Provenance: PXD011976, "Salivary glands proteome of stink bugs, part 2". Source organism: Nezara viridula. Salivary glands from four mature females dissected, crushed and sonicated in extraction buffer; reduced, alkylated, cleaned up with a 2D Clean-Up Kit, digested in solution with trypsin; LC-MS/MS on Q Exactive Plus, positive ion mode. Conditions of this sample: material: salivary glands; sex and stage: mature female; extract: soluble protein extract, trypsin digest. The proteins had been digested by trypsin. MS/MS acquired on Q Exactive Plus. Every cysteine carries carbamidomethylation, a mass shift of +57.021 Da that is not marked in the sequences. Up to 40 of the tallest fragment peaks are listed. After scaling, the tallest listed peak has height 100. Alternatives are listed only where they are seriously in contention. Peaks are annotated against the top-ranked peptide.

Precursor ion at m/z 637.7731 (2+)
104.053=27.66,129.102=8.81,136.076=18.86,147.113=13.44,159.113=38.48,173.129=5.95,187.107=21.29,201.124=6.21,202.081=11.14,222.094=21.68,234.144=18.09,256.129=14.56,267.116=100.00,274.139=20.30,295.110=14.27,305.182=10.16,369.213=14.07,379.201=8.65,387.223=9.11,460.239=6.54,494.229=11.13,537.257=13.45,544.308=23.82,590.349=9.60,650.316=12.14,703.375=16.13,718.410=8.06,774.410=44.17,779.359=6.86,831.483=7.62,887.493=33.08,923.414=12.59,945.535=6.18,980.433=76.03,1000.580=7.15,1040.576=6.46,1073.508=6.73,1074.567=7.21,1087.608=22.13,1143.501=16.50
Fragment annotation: 147.113 -> y1 | 379.201 -> y3 | 494.229 -> y4 | 650.316 -> y6 | 779.359 -> y7 | 923.414 -> y9 | 980.433 -> y10 | 1143.501 -> y11 | 295.110 -> b2 | 129.102 -> y1-18 | 267.116 -> a2 | 104.053 -> imm M | 136.076 -> imm Y
Putative peptide: MYGGSEGVDMTK
Estimated probability: 0.99
Molecular formula: C52H83N13O20S2
Intensity explained: 44%
Bond coverage: 8 of 11
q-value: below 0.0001
Protein match: ATP synthase-coupling factor 6, mitochondrial (NEZAVI_LOCUS5691, A0A9P0H4R8)
Location: 78-89
Observed mass: 1273.532 Da
Stretches of unproven order: G4-S5, G7-V8, M10-T11
Looks chimeric with: SNENLQTAIASK/2 at m/z 638.33, with 202.081 -> b2 | 234.144 -> y2 | 305.182 -> y3 | 590.349 -> y6 | 718.410 -> y7 | 945.535 -> y9